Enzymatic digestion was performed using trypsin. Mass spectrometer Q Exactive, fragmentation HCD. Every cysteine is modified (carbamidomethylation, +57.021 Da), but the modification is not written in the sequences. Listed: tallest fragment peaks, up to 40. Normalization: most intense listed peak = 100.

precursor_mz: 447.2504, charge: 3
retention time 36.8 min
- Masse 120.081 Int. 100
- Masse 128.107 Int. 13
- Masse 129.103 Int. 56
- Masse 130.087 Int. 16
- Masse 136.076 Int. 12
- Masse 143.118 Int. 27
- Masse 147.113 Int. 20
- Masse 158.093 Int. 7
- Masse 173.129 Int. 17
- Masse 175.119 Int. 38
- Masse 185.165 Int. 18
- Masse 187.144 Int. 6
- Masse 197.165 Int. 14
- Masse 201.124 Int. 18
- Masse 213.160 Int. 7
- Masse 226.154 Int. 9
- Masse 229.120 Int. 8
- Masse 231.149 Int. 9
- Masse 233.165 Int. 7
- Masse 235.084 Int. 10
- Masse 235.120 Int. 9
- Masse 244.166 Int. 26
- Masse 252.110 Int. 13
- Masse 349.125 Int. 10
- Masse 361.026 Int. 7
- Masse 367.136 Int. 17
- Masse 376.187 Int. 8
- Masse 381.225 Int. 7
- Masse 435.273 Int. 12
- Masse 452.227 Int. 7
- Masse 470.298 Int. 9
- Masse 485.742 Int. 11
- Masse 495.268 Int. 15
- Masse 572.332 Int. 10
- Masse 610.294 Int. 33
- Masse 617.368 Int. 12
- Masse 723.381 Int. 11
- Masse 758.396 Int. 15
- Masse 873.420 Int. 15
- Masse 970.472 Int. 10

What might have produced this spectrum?
#1 KIVEFLN[+0.9840]NHPK 95%

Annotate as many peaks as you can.
m/z 147.113: y1
m/z 244.166: y2
m/z 381.225: y3
m/z 495.268: y4
m/z 610.294: y5
m/z 723.381: y6
m/z 470.298: b4
m/z 617.368: b5
m/z 129.103: y1-H2O
m/z 130.087: y1-NH3
m/z 226.154: y2-H2O
m/z 367.136: int N[+0.9840]NH
m/z 376.187: int VEF
m/z 120.081: imm. F

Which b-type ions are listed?
b4 and b5.

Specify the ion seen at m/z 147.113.
Peak m/z 147.113 -> y1: the last residue (K), charge 1+.

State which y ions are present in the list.
y1, y2, y3, y4, y5 and y6.